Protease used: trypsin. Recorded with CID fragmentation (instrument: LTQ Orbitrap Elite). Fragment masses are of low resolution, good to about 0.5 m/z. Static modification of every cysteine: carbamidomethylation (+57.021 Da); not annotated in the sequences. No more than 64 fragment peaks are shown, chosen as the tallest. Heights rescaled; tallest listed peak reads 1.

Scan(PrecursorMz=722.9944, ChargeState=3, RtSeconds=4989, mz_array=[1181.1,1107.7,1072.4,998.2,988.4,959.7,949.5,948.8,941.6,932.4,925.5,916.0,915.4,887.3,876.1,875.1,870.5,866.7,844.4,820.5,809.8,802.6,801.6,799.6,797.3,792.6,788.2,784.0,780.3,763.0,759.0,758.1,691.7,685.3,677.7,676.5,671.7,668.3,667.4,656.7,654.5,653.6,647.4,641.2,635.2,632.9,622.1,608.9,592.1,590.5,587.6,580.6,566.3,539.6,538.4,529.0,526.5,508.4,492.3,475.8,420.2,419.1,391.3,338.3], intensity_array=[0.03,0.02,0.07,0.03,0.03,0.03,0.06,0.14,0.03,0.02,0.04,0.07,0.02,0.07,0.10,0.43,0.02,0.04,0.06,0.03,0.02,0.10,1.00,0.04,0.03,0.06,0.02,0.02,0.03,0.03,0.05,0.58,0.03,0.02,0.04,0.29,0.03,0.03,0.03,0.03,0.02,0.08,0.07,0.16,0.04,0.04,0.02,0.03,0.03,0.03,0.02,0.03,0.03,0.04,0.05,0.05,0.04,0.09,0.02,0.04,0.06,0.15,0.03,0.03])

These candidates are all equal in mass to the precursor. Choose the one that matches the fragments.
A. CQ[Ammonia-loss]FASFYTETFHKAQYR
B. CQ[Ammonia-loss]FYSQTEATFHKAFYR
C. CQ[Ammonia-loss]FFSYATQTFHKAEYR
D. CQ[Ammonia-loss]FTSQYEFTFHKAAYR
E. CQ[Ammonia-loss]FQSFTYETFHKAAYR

Select C (CQ[Ammonia-loss]FFSYATQTFHKAEYR). The matched b and y ions number 11 for A, 7 for B, 17 for C, 8 for D and 7 for E.

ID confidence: highly likely, 90%
Annotation:
| m/z | ion |
|---|---|
| 338.3 | y2 +YR |
| 538.4 | y4 +AE |
| 526.5 | y8^2 |
| 590.5 | y9^2 +Q |
| 641.2 | y10^2 +T |
| 676.5 | y11^2 +A |
| 758.1 | y12^2 +Y |
| 801.6 | y13^2 +S |
| 875.1 | y14^2 +F |
| 948.8 | y15^2 +F |
| 419.1 | b3 +CQ[Ammonia-loss]F |
| 566.3 | b4 +F |
| 887.3 | b7 +SYA |
| 988.4 | b8 +T |
| 635.2 | b5-H2O |
| 391.3 | a3 |
| 420.2 | b3 M+1 |